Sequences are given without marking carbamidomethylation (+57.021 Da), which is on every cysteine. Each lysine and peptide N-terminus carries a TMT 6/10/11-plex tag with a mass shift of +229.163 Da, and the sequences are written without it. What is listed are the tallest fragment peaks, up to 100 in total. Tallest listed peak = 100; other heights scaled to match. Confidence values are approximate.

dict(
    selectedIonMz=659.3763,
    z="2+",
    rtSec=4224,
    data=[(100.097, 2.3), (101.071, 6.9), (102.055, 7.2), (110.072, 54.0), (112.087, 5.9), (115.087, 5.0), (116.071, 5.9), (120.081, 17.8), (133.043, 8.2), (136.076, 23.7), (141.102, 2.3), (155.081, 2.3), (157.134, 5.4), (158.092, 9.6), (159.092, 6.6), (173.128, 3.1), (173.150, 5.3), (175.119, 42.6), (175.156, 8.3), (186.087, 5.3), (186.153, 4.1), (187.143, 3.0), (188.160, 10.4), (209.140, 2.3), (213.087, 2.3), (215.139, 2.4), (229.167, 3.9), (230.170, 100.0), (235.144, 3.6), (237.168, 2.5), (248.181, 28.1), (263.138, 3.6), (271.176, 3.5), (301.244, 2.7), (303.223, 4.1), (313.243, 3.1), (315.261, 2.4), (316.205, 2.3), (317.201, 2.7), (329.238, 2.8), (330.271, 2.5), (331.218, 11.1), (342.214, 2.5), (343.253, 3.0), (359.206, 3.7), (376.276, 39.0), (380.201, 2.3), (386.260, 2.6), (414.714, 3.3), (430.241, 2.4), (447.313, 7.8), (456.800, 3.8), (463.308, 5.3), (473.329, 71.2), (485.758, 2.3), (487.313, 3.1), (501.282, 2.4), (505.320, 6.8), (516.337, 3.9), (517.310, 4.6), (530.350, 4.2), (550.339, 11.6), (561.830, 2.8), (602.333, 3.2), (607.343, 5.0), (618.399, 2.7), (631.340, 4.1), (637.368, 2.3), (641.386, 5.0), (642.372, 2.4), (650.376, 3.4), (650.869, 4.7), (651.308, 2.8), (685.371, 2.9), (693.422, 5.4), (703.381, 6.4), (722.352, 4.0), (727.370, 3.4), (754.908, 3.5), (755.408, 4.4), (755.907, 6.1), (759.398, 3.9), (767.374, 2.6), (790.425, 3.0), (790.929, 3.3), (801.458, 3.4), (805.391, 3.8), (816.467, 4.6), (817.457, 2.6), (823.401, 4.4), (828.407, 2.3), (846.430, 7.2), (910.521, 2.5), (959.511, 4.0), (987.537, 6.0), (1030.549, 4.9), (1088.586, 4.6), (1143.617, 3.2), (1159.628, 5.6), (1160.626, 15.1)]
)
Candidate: TWNQSIALR (prob. 99%)
Modified residues: only the fixed ones
Formula: C56[13C]4H97N16[15N]O16
Monoisotopic mass: 1316.7404 Da
Precursor error: -1.8 ppm
Matched intensity: 30%
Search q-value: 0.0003
Protein: Coagulation factor V (F5, Q28107)
Position in protein: 2194-2202
Measured neutral mass: 1316.738 Da
Marked peaks: y1 at 175.119; y7 at 801.458; y8 at 987.537; b1 at 331.218; b3 at 631.340; b4 at 759.398; b5 at 846.430; b6 at 959.511; b7 at 1030.549; y1-NH3 at 158.092; y2-NH3 at 271.176; y3-NH3 at 342.214; y8-NH3²⁺ at 485.758; a1 at 303.223; precursor-H2O²⁺ at 650.376; precursor-NH3²⁺ at 650.869; imm(Q) at 101.071; imm(R-NH3) at 112.087; imm(W) at 159.092; tag ion at 230.170

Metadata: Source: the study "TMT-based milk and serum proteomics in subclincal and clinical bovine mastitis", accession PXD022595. organism=Bos taurus. Naturally occurring bovine mastitis was studied by quantifying milk and serum proteome changes in healthy cows, cows with subclinical mastitis and cows with clinical mastitis. Samples from individual cows were TMT sixplex labelled together with a pooled internal standard and analysed by shotgun LC-MS/MS; these runs are the serum sets. Sample conditions: material: serum. Protease: trypsin. Which instrument? Q Exactive.